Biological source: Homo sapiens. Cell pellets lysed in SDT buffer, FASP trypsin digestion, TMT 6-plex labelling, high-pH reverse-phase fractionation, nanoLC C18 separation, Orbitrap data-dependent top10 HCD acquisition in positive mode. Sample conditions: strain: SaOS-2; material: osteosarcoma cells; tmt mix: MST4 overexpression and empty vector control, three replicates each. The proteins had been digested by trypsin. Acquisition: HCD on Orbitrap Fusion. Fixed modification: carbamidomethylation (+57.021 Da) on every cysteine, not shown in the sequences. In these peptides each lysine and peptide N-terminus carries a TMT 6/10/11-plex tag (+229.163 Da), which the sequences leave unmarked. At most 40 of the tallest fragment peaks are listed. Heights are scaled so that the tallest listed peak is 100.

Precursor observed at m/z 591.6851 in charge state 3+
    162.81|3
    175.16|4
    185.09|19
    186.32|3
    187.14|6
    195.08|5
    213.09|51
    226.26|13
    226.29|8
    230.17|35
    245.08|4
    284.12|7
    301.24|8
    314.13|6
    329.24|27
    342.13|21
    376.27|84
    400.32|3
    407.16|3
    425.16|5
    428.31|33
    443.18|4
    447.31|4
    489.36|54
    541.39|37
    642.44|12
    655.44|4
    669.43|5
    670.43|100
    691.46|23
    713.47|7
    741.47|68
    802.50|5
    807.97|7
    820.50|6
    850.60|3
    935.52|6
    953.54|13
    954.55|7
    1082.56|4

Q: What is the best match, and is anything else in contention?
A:
#1 VVLEAPDETTLK (99%)

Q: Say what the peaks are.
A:
m/z 670.43: b4
m/z 376.27: y1
m/z 741.47: b5
m/z 489.36: y2
m/z 213.09: internal-PD
m/z 541.39: b3
m/z 230.17: cleaved tag
m/z 428.31: b2
m/z 329.24: b1
m/z 691.46: y4
m/z 342.13: internal-PDE
m/z 185.09: internal-PD-CO
m/z 953.54: b7
m/z 642.44: a4
m/z 301.24: a1
m/z 284.12: internal-APD
m/z 713.47: a5
m/z 935.52: y6
m/z 820.50: y5
m/z 802.50: y5-H2O
m/z 245.08: internal-DE
m/z 443.18: internal-PDET
m/z 400.32: a2

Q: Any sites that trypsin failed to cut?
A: Missed sites: 0.